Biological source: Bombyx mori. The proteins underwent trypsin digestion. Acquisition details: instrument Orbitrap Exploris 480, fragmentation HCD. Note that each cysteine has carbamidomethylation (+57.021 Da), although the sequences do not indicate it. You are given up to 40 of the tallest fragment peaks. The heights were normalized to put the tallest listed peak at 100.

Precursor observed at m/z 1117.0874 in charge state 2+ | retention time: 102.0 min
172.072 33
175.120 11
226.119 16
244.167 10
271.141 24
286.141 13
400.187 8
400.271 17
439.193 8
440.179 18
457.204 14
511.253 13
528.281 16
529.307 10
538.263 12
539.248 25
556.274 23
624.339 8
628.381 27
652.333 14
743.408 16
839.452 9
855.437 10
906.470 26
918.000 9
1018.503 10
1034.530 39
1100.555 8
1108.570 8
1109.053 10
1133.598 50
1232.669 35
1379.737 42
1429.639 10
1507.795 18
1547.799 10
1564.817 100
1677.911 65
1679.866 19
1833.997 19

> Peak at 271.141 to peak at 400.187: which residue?
The gap is 129.046, which matches glutamate (E), residue mass 129.043.

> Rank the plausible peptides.
1) GNVEGVLGQFVVQYDVERPK	very strong, 99%

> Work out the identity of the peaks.
ion	m/z
y2	244.167
y3	400.271
y4	529.307
y5	628.381
y6	743.408
y7	906.470
y8	1034.530
y9	1133.598
y10	1232.669
y11	1379.737
y12	1507.795
y13	1564.817
y14	1677.911
y14^2+	839.452
y16	1833.997
b2	172.072
b3	271.141
b4	400.187
b5	457.204
b6	556.274
y13-17	1547.799
b5-18	439.193
b5-17	440.179
b6-18	538.263
b6-17	539.248
b7-17	652.333
a6	528.281
precursor-17^2+	1108.570
int VEG	286.141